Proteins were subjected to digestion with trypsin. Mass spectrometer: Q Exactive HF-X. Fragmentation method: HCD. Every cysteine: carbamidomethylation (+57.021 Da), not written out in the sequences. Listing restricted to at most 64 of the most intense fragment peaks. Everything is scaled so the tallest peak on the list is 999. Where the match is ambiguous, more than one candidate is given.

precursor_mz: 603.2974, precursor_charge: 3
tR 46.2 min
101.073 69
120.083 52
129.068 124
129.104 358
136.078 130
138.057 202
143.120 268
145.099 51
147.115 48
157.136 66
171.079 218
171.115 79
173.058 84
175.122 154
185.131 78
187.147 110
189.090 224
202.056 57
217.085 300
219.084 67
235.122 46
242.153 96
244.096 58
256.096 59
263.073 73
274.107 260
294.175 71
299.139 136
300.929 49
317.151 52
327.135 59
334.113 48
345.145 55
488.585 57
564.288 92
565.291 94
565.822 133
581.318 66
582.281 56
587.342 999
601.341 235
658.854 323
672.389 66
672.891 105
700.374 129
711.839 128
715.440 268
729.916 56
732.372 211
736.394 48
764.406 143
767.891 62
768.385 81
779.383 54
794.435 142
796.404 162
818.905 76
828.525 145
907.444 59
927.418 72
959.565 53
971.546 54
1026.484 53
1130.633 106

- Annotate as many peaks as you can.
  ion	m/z
y5+	587.34
y12++	658.85
b2+	217.09
y6+	715.44
b3+	274.11
y11++	601.34
a2+	189.09
y13++	732.37
y15++	796.40
y1+	175.12
y7+	828.53
y15-CH4SO++	764.41
y10++	565.82
y13-CH4SO++	700.37
GA internal	129.07
y10+	1130.63
DG internal	173.06
LA internal	185.13
M[Oxidation]D internal	263.07
y5++	294.18
GA-CO internal	101.07
AM[Oxidation] internal	219.08
LA-CO internal	157.14
y14++	767.89
b3-H2O+	256.10
b4-H2O+	327.14
DGA internal	244.10
b4+	345.15
y8+	959.57
a4+	317.15
AM[Oxidation]D internal	334.11

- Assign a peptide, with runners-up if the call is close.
  1. TDGAM[Oxidation]DAGNMLKPMLAR, probability 99%

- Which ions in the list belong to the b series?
  b2, b3 and b4.

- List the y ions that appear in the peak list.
  y1, y5, y6, y7, y8, y10, y11, y12, y13, y14 and y15.

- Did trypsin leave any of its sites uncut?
  Count: 0.